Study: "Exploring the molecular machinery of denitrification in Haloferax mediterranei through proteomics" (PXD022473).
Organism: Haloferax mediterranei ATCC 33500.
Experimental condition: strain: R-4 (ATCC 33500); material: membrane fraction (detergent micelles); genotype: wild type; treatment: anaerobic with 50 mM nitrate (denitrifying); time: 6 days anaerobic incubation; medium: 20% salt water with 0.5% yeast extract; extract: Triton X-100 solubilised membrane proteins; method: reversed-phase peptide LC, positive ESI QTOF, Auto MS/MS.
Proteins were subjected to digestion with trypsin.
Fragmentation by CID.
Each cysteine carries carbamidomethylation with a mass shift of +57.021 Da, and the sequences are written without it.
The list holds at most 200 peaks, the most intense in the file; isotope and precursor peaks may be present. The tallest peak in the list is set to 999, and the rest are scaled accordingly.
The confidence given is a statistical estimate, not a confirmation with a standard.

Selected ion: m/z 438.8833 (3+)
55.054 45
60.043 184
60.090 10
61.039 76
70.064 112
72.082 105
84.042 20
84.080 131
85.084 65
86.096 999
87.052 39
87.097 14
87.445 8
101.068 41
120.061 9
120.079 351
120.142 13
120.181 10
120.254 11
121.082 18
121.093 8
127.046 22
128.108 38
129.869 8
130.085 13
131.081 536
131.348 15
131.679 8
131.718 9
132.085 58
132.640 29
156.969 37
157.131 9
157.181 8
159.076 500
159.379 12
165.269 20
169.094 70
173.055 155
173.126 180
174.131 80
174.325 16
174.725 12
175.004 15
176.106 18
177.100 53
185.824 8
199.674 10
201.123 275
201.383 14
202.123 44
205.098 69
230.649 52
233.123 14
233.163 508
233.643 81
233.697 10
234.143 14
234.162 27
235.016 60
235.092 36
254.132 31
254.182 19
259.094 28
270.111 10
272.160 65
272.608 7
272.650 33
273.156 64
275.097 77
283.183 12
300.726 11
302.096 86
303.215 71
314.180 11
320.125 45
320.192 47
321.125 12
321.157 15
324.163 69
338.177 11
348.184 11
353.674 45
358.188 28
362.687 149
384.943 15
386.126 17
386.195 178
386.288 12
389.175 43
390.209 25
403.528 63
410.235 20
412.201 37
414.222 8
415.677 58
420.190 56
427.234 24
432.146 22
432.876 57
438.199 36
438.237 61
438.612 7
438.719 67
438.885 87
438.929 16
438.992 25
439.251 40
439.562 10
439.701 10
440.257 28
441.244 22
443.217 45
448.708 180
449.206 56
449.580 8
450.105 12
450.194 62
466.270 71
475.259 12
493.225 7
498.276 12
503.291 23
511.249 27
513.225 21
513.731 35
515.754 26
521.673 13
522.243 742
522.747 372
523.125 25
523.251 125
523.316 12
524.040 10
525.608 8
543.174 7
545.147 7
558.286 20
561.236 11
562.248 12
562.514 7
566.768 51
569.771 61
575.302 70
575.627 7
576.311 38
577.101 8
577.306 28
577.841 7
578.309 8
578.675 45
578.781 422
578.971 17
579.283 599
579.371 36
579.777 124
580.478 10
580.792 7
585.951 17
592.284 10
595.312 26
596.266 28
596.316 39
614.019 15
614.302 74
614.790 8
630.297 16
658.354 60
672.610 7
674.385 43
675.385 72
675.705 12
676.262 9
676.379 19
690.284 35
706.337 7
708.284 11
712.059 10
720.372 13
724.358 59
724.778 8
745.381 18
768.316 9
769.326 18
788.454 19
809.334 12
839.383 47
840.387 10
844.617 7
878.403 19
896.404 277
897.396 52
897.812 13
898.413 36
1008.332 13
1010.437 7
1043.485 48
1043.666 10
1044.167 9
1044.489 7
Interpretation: SALFGDEEYRK
Probability correct: 99%
Runners-up: none found
Calculated mass: 1313.6252 Da
Error: +2.2 ppm
Matched intensity: 56%
Cleavages seen: 9 of 10
Protein match: A-type ATP synthase subunit C (atpC, I3R1C9)
Protein's organism: Haloferax mediterranei
Precursor neutral mass: 1313.628 Da
Interpreted peaks: 84.08 = immonium K-17 | 86.10 = immonium L/I | 120.08 = immonium F | 130.09 = y1-17 | 131.08 = a2 | 159.08 = b2 | 173.06 = int GD | 177.10 = int FG-28 | 205.10 = int FG | 233.64 = y3^2 | 234.14 = y3^2 13C | 272.16 = b3 | 302.10 = int GDE | 303.22 = y2 | 320.13 = int FGD | 353.67 = y5-18^2 | 362.69 = y5^2 | 420.19 = y6^2 | 432.88 = prec-18^3 | 448.71 = y7^2 | 449.21 = y7^2 13C | 466.27 = y3 | 513.73 = y8-17^2 | 522.24 = y8^2 | 522.75 = y8^2 13C | 523.25 = y8^2 13C2 | 569.77 = y9-18^2 | 577.31 = y4-18 | 578.31 = y4-18 13C | 578.78 = y9^2 | 579.28 = y9^2 13C | 595.31 = y4 | 614.30 = y10^2 | 706.34 = y5-18 | 724.36 = y5 | 839.38 = y6 | 840.39 = y6 13C | 878.40 = y7-18 | 896.40 = y7 | 1043.49 = y8 | 1044.49 = y8 13C